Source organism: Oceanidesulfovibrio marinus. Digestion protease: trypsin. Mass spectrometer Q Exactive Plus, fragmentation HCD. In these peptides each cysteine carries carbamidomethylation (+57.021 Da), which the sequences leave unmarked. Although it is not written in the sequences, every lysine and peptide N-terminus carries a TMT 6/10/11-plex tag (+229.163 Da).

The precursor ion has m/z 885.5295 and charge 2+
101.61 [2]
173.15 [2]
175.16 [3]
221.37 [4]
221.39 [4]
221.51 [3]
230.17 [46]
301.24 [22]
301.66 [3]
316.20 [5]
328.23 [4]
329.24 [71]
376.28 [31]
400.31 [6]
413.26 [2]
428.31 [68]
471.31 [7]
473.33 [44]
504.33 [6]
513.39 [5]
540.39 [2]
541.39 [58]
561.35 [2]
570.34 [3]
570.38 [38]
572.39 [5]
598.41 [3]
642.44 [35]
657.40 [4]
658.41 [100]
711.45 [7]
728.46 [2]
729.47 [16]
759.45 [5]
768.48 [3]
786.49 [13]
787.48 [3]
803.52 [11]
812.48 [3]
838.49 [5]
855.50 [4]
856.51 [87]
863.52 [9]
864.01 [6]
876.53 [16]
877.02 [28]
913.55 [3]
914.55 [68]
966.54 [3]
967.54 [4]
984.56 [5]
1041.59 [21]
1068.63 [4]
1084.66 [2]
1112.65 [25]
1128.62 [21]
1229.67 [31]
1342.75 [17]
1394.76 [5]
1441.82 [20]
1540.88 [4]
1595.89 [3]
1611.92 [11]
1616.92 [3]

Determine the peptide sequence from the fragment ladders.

Precursor neutral mass is 1769.044 Da (m/z 885.5295, charge state 2+).

y-ion series, C-terminus onward, starting at 19.018 (water plus a proton):
y1 376.28: +357.26 = K(+229.16)
y2 504.33: +128.05 = Q
y3 561.35: +57.02 = G
y4 658.41: +97.06 = P
y5 759.45: +101.04 = T
y6 856.51: +97.06 = P
y7 984.56: +128.05 = Q
y8 1041.59: +57.03 = G
y9 1128.62: +87.03 = S
y10 1229.67: +101.05 = T
y11 1342.75: +113.08 = L/I
y12 1441.82: +99.07 = V
From the last y ion to the intact peptide (MH+): 328.23 = V with the terminal +229.16

Beginning at a proton (1.007), read the b ions from the N-terminus:
b1 329.24: +328.23 = V with the terminal +229.16
b2 428.31: +99.07 = V
b3 541.39: +113.08 = L/I
b4 642.44: +101.05 = T
b5 729.47: +87.03 = S
b6 786.49: +57.02 = G
b7 914.55: +128.06 = Q
b9 1112.65: +198.10 = possibly P + T (order not shown)

The spectrum is assigned to VVITSGQPTPGQK, calculated mass 1769.045 Da. Caveat: nothing in these steps tells L from I.

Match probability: 99%
Ion assignments:
mz,ion
376.28,y_1+
504.33,y_2+
561.35,y_3+
658.41,y_4+
759.45,y_5+
856.51,y_6+
984.56,y_7+
1041.59,y_8+
1128.62,y_9+
1229.67,y_10+
1342.75,y_11+
1441.82,y_12+
329.24,b_1+
428.31,b_2+
541.39,b_3+
642.44,b_4+
729.47,b_5+
786.49,b_6+
914.55,b_7+
1112.65,b_9+
967.54,y_7-NH3+
711.45,b_5-H2O+
768.48,b_6-H2O+
301.24,a_1+
400.31,a_2+
513.39,a_3+
1084.66,a_9+
876.53,precursor-H2O++
877.02,precursor-NH3++
230.17,cleaved tag